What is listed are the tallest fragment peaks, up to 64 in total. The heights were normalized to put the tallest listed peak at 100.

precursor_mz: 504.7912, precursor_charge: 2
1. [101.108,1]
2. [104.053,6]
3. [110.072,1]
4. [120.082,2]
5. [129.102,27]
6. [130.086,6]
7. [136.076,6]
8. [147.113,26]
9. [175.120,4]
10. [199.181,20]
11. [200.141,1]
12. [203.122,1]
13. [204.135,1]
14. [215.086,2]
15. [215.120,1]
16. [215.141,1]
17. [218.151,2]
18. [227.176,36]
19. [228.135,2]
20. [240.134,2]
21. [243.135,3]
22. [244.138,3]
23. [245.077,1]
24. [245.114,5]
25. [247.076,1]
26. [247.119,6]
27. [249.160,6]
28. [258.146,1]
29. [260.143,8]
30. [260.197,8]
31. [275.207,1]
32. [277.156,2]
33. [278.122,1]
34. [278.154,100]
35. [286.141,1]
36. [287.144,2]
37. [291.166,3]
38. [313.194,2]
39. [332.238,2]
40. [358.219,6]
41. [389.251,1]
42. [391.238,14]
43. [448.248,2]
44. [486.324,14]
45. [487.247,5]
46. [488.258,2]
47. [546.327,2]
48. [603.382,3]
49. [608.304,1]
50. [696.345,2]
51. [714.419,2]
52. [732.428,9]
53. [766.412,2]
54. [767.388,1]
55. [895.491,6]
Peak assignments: {"y1 +K": 147.113, "y2 +K": 275.207, "y3 +N": 389.251, "y5 +TL": 603.382, "y6 +E": 732.428, "y7 +Y": 895.491, "y7++": 448.248, "b2 +IY": 277.156, "y1-H2O": 129.102, "y1-NH3": 130.086, "y6-H2O": 714.419, "a2": 249.160, "imm K": 101.108, "imm Y": 136.076}
Likeliest peptide: IYETLNKK
Assignment confidence: 0.50
Other contenders: IYETINKK (prob. 0.50)
Observed mass: 1007.568 Da

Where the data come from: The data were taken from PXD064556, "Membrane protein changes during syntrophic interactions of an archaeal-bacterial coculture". The study covers Nitratidesulfovibrio vulgaris str. Hildenborough and Methanococcus maripaludis S2. The sample: treatment: monoculture; material: whole cells; medium: CCMA medium, anaerobic, 37 °C; time: stationary phase. Digestion was done with trypsin. Fragmentation was carried out by HCD, with Orbitrap Exploris 480 as the instrument.